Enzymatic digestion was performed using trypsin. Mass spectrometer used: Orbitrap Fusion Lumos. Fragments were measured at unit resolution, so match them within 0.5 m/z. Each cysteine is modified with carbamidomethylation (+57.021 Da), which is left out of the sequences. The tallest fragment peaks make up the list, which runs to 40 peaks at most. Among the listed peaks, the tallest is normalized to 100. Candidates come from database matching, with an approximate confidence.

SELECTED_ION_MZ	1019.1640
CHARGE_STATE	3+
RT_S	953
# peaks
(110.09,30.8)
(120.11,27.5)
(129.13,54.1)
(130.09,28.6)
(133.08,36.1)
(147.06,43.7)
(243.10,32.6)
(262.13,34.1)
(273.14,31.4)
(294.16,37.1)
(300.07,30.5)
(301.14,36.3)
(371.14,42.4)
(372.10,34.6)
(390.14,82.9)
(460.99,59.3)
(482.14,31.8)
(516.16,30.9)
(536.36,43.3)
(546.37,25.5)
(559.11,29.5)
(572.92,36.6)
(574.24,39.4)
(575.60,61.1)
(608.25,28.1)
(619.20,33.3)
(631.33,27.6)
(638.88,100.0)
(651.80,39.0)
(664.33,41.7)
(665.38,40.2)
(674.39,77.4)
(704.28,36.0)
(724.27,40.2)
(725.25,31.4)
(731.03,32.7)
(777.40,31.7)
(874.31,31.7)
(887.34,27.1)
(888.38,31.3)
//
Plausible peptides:
  CTQALYHSSIDALEVMSDQELKELFK | 0.99
Mods: only the fixed ones
Elemental formula: C133H211N33O45S2
Mass error: +0.8 ppm
Intensity explained: 47%
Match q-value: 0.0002
Fragment annotation:
147.06	y1+
294.16	y2+
536.36	y4+
664.33	y5+
777.40	y6+
262.13	b2+
390.14	b3+
574.24	b5+
874.31	b7+
638.88	b11++
674.39	b12++
731.03	b13++
129.13	y1-H2O+
133.08	a1+
110.09	imm(H)
120.11	imm(F)